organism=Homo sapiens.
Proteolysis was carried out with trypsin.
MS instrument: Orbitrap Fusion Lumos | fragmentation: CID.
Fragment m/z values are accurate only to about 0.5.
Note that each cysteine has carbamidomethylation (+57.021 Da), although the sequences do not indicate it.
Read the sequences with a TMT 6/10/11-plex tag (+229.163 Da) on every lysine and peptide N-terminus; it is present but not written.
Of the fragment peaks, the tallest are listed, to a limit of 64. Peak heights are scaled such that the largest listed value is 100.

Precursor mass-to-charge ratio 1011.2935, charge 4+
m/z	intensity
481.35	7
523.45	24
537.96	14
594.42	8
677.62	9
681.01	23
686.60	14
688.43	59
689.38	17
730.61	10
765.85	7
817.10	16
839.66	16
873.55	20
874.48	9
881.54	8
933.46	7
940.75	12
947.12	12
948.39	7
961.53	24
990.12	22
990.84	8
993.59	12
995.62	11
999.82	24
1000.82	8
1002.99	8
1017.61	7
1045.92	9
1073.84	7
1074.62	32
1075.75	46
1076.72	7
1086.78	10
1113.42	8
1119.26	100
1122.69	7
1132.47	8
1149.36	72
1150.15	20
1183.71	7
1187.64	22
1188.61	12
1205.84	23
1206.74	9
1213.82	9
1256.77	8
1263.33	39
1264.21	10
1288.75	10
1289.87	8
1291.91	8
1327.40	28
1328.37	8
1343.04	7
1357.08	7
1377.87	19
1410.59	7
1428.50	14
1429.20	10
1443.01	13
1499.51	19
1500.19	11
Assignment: SSSQQDVILTTQDIFEDDIFATEAIKPSQK
Probability correct: 99%
Runners-up: none close
Chemical formula: C170[13C]12H292N39[15N]3O60 | Mass error: +1.1 ppm | Explained intensity: 54% | Protein match: WASH complex subunit 2C (WASHC2C, Q9Y4E1) | Protein positions: 1221-1250 | Species: Homo sapiens
Peak assignments:
481.35	7	b7++
523.45	24	y5++
537.96	14	unknown
594.42	8	unknown
677.62	9	unknown
681.01	23	unknown
686.60	14	unknown
688.43	59	y4
689.38	17	y4 isotope
730.61	10	y9++
765.85	7	y10++
817.10	16	unknown
839.66	16	y11++
873.55	20	unknown
874.48	9	unknown
881.54	8	unknown
933.46	7	a7
940.75	12	unknown
947.12	12	b15++
948.39	7	unknown
961.53	24	b7
990.12	22	unknown
990.84	8	unknown
993.59	12	unknown
995.62	11	unknown
999.82	24	unknown
1000.82	8	unknown
1002.99	8	unknown
1017.61	7	unknown
1045.92	9	y5
1073.84	7	unknown
1074.62	32	b8
1075.75	46	y15++
1076.72	7	unknown
1086.78	10	unknown
1113.42	8	unknown
1119.26	100	unknown
1122.69	7	unknown
1132.47	8	unknown
1149.36	72	y16++
1150.15	20	unknown
1183.71	7	unknown
1187.64	22	b9
1188.61	12	b9 isotope
1205.84	23	y17++
1206.74	9	unknown
1213.82	9	y28+++
1256.77	8	b20++
1263.33	39	y18++
1264.21	10	unknown
1288.75	10	b10
1289.87	8	b10 isotope
1291.91	8	unknown
1327.40	28	y19++
1328.37	8	unknown
1343.04	7	b22++
1357.08	7	unknown
1377.87	19	y20++
1410.59	7	unknown
1428.50	14	y21++
1429.20	10	unknown
1443.01	13	b24++ or y9-NH3
1499.51	19	b25++
1500.19	11	unknown